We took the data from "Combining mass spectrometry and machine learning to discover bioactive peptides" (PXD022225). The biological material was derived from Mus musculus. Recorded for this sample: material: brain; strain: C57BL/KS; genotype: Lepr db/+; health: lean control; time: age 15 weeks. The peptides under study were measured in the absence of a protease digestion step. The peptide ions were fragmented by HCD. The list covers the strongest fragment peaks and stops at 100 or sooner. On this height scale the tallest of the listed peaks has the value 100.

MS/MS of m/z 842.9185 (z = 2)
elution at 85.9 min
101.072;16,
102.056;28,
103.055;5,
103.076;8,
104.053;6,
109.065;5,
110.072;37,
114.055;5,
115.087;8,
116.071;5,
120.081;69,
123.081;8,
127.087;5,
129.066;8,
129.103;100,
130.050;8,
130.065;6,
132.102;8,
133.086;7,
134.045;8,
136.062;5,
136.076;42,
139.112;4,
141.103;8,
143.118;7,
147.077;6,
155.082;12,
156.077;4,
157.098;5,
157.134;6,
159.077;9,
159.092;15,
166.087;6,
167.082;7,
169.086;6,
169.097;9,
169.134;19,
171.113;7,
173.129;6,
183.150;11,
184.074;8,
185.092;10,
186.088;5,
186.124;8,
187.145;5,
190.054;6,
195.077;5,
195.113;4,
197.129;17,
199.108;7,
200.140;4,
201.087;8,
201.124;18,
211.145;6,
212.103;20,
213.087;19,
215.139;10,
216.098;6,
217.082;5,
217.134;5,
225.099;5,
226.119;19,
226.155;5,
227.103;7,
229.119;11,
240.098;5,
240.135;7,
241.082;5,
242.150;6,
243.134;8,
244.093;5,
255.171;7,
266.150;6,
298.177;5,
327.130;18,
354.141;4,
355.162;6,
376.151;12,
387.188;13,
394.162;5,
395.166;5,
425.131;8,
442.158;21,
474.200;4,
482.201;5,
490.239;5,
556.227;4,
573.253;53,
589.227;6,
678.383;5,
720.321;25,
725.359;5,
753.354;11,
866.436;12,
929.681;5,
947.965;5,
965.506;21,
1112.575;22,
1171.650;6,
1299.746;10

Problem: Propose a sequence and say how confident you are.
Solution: TDHGATGILVFPNDDL, probability 99%

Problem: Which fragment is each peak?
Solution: {"110.072": "immonium H", "120.081": "immonium F", "132.102": "y1", "217.082": "b2", "229.119": "y2-H2O", "327.130": "internal PND", "354.141": "b3", "442.158": "internal PNDD", "474.200": "internal FPND", "482.201": "b5", "556.227": "y5-NH3", "573.253": "y5", "720.321": "y6", "725.359": "a8", "753.354": "b8", "866.436": "b9", "965.506": "b10", "1112.575": "b11"}

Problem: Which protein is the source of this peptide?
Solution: Legumain (Lgmn, O89017), residues 148 to 163.

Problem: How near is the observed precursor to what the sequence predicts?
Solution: The expected m/z is 842.9125, making the error +7.1 ppm.

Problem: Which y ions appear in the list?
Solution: y1, y5 and y6.

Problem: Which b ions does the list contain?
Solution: b2, b3, b5, b8, b9, b10 and b11.